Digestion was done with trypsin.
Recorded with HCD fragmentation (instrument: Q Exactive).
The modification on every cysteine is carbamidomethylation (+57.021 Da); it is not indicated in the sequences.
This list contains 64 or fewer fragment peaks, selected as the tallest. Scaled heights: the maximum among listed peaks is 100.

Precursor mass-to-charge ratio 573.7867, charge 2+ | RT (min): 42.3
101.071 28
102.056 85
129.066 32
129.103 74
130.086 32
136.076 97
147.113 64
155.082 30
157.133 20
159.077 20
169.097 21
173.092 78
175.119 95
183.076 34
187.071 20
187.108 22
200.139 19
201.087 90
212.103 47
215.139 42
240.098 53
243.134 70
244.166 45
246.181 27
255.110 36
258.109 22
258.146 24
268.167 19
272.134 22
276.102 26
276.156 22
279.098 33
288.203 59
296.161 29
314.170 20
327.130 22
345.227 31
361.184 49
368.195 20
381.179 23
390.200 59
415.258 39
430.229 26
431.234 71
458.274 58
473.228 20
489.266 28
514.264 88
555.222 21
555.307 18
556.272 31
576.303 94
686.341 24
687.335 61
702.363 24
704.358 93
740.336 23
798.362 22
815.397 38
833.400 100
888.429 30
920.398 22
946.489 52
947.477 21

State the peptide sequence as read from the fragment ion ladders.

The 2+ precursor at m/z 573.7867 corresponds to a neutral mass of 1145.559 Da.

From a start of water plus a proton (19.018), the y ions read from the C-terminal end:
y1 147.113: +128.095 = K
y2 276.156: +129.043 = E
y3 390.200: +114.044 = N
y4 489.266: +99.066 = V
y5 576.303: +87.037 = S
y6 704.358: +128.055 = Q
y7 833.400: +129.042 = E
y8 946.489: +113.089 = L/I
Remaining mass between the last y ion and MH+: 200.08 = possibly A + E (order not shown)

From the N-terminus, the b series, with one proton (1.007) as its origin:
b2 201.087: +200.080 = possibly A + E (order not shown)
b3 314.170: +113.083 = L/I

Putting the steps together: <gap 200.080>LEQSVNEK. This is not a full sequence. Read L as L or I.

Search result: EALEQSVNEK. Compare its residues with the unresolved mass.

The gap of 200.080 is EA, calculated 200.080.
Total: 1145.556 Da calculated, 1145.559 Da from the precursor.

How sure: 0.99
Peaks accounted for: 833.400 y7 | 576.303 y5 | 704.358 y6 | 201.087 b2 | 102.056 a1 | 173.092 a2 | 129.103 y1-H2O | 147.113 y1 | 687.335 y6-NH3 | 390.200 y3 | 946.489 y8 | 815.397 y7-H2O | 183.076 b2-H2O | 130.086 y1-NH3 | 296.161 b3-H2O | 489.266 y4 | 101.071 imm(Q) | 686.341 y6-H2O | 258.146 y2-H2O | 740.336 b7-NH3 | 276.156 y2 | 314.170 b3